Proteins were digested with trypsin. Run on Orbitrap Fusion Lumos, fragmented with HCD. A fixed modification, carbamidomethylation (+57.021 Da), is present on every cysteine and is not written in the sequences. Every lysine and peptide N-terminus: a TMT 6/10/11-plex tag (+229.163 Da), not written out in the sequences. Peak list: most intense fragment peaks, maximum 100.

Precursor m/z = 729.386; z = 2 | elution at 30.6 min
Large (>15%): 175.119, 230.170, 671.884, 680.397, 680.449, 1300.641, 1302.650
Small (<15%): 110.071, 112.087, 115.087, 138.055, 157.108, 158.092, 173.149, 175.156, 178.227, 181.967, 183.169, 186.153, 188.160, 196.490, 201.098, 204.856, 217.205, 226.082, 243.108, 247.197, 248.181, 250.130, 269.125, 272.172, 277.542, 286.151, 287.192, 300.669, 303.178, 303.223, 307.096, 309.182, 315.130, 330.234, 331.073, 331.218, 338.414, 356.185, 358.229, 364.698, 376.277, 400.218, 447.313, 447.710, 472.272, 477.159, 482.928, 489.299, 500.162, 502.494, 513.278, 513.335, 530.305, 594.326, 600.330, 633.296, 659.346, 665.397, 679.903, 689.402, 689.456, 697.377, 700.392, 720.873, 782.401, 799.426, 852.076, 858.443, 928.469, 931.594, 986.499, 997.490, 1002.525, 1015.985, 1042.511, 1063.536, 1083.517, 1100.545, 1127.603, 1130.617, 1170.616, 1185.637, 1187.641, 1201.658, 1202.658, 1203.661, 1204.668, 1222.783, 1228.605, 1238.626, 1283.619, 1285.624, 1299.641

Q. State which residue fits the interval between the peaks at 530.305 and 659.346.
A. They sit 129.041 apart, and that matches glutamate (E) (residue mass 129.043).

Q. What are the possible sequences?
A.
- QNQQAENLQR (prob. 99%)

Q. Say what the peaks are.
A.
* 175.119 = y1
* 303.178 = y2
* 530.305 = y4
* 659.346 = y5
* 858.443 = y7
* 986.499 = y8
* 1100.545 = y9
* 358.229 = b1
* 472.272 = b2
* 600.330 = b3
* 799.426 = b5
* 928.469 = b6
* 1042.511 = b7
* 157.108 = y1-H2O
* 158.092 = y1-NH3
* 286.151 = y2-NH3
* 513.278 = y4-NH3
* 1083.517 = y9-NH3
* 782.401 = b5-NH3
* 330.234 = a1
* 720.873 = precursor-NH3^2
* 315.130 = internal AEN
* 112.087 = immonium R-NH3
* 230.170 = tag ion

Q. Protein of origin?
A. Suppressor of SWI4 1 homolog (Ppan, Q91YU8), residues 326 to 335.

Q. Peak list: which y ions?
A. y1, y2, y4, y5, y7, y8 and y9.

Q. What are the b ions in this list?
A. b1, b2, b3, b5, b6 and b7.